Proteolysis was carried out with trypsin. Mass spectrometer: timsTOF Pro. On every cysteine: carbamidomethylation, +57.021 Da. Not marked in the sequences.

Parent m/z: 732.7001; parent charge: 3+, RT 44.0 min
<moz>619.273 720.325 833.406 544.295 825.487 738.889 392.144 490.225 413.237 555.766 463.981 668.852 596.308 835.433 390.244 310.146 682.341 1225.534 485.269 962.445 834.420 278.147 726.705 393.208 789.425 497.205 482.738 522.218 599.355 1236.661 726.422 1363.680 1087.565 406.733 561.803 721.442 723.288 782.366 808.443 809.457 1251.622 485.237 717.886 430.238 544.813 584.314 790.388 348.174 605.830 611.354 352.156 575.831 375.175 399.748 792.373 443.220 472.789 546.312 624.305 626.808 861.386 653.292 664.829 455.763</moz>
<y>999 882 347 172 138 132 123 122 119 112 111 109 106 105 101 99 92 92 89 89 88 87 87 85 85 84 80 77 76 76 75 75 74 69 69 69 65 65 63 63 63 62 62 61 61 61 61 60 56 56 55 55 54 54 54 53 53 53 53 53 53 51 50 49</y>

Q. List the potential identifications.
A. IKENIQVFDFELTPEDMK
Confidence: confident, 99%

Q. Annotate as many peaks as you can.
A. y4 at 522.22, y5 at 619.27, y5++ at 310.15, y6 at 720.33, y7 at 833.41, y8 at 962.45, b4 at 485.27, b6 at 726.42, b7 at 825.49, b7++ at 413.24, b9 at 1087.57, b9++ at 544.30, b11 at 1363.68, b11++ at 682.34, b12++ at 738.89, b13++ at 789.43, y3-H2O at 375.18, y6-NH3++ at 352.16, b7-NH3 at 808.44, parent-H2O+++ at 726.71, DFE internal at 392.14, ENIQ internal at 485.24, QVFD internal at 490.23

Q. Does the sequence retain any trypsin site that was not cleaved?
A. After K2; 1 in total.

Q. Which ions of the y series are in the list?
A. y4, y5, y6, y7 and y8.

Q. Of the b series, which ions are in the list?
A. b4, b6, b7, b9, b11, b12 and b13.